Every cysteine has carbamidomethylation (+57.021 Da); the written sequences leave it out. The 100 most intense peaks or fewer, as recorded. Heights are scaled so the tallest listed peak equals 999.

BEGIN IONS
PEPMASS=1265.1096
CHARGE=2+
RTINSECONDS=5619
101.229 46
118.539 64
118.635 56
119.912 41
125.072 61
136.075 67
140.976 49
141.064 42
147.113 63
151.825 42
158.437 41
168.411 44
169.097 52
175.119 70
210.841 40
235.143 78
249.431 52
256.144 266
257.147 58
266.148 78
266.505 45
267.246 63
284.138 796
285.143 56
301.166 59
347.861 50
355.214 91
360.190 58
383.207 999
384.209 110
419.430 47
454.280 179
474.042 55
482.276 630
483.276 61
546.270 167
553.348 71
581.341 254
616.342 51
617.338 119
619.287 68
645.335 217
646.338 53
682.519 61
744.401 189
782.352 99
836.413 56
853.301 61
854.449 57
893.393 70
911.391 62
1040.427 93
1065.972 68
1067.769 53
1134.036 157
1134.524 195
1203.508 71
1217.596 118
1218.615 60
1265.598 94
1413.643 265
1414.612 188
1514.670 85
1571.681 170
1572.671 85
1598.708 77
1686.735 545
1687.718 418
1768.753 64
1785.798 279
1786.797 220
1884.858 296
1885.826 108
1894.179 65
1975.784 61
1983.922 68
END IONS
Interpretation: YVPWVVVN(deam)GTPLYEEYEDVEK, probability 0.99
PTMs: deamidation on N8
Formula: C119H169N23O38
Theoretical neutral mass: 2528.1999 Da
Precursor mass error: +1.9 ppm
Explained intensity: 57%
Backbone bonds with an ion: 15 of 20
Protein: Gamma-interferon-inducible lysosomal thiol reductase (AXG93_4139s1100, A0A176VQE1)
Location: 176-196
Peak identities: 383.207 (int(VPW)) | 482.276 (int(VPWV)) | 1686.735 (y14) | 1884.858 (y16) | 1785.798 (y15) | 1413.643 (y11) | 581.341 (int(PWVVV)) | 1786.797 (y15 13C) | 645.335 (b5) | 744.401 (b6) | 1571.681 (y13) | 546.270 (b4) | 1134.036 (y19++) | 617.338 (a5) | 384.209 (int(VPW) 13C) | 782.352 (y6) | 1040.427 (y8) | 1514.670 (y12) | 1572.671 (y13 13C) | 235.143 (a2) | 1203.508 (y9) | 893.393 (y15++) | 619.287 (y5) | 1983.922 (y17) | 136.075 (Y immonium) | 1768.753 (y15-NH3) | 147.113 (y1) | 911.391 (y7) | 483.276 (int(VPWV) 13C) | 360.190 (b3) | 646.338 (b5 13C)

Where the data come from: Sample origin: Marchantia polymorpha. Sample details: run type: fraction series; material: thallus with rhizoids; pooled conditions: Tak-1, Tak-2, Mpfer-1, Mpmri-1; extract: strong cation exchange fractionation; fraction: SCX fraction 6. Proteins were proteolysed with trypsin. These are HCD spectra acquired on Q Exactive Plus.